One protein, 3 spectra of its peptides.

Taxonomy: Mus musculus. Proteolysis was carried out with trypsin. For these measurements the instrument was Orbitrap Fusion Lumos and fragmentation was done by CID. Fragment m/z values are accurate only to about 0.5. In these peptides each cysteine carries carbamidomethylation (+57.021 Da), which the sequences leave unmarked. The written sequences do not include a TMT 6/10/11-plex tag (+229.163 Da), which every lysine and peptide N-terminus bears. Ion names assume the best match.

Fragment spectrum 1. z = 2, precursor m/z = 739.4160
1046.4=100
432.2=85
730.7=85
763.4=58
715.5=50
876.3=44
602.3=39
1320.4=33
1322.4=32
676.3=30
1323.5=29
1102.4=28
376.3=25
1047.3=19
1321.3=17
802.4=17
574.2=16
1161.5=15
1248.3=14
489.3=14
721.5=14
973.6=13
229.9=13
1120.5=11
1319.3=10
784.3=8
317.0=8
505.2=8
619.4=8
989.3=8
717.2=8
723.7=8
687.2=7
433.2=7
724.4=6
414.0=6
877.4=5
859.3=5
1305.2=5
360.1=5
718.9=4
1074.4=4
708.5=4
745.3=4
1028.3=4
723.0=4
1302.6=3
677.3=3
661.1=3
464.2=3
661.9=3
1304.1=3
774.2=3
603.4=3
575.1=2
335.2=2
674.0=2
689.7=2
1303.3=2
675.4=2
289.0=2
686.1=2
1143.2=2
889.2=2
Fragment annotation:
mz,ion
376.3,y1 +K
505.2,y2 +E
619.4,y3 +N
676.3,y4 +G
763.4,y5 +S
876.3,y6 +L
989.3,y7 +L
1046.4,y8 +G
1161.5,y9 +D
317.0,b1 +S
432.2,b2 +D
489.3,b3 +G
602.3,b4 +L
715.5,b5 +L
802.4,b6 +S
973.6,b8 +GN
1102.4,b9 +E
745.3,y5-18
784.3,b6-18
574.2,a4
730.7,p-18^2
433.2,b2 isotope
603.4,b4 isotope
677.3,y4 isotope
877.4,y6 isotope
1047.3,y8 isotope
Best candidate: SDGLLSGNEK, 0.99

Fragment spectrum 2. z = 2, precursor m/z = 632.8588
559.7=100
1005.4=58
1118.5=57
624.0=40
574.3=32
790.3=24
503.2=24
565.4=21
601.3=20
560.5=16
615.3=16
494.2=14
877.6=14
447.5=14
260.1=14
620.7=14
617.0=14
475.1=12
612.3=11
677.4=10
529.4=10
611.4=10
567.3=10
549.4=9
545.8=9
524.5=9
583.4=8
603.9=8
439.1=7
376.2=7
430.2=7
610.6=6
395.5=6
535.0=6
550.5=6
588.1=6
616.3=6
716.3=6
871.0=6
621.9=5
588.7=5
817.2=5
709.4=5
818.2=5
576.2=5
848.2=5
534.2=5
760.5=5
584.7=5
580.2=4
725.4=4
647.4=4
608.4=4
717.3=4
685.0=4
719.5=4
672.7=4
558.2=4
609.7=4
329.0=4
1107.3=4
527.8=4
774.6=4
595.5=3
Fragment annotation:
mz,ion
260.1,y2 +IQ
475.1,y4 +SQ
588.1,y5 +L
716.3,y6 +Q
549.4,b3 +YGV
677.4,b4 +Q
790.3,b5 +L
877.6,b6 +S
1005.4,b7 +Q
1118.5,b8 +I
624.0,p-18^2
Best candidate: YGVQLSQIQ, 0.99

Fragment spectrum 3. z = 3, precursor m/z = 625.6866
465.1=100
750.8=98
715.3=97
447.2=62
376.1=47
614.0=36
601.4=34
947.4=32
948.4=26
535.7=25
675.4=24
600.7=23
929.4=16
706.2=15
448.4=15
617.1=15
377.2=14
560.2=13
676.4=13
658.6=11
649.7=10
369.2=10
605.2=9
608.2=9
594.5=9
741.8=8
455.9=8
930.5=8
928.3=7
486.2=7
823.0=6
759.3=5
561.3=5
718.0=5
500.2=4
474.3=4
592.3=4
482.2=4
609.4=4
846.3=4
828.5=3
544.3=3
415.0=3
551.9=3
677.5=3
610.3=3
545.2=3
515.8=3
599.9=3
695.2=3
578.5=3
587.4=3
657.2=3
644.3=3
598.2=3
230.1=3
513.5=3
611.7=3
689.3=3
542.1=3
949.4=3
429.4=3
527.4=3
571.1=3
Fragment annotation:
mz,ion
376.1,y1 +K
447.2,y2 +A
560.2,y3 +L
675.4,y4 +D
644.3,b4
759.3,b5 +D
846.3,b6 +S
947.4,b7 +T
474.3,b7^2
600.7,b10^2 +PGV
658.6,b11^2 +D
715.3,b12^2 +L
750.8,b13^2 +A
929.4,b7-18
465.1,y7^2 or b7-18^2
649.7,b11-18^2 or b11-17^2
377.2,y1 isotope
448.4,y2 isotope
561.3,y3 isotope
676.4,y4 isotope
930.5,b7-18 isotope
Best candidate: SVEVDSTPGVDLAK, 0.99

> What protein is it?
Keratin, type I cytoskeletal 19 (Krt19, P19001).

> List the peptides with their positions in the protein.
SDGLLSGNEK (75-84), SVEVDSTPGVDLAK (237-250), YGVQLSQIQ (334-342).

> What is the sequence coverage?
Residue count: 33 covered of 403 total (8%).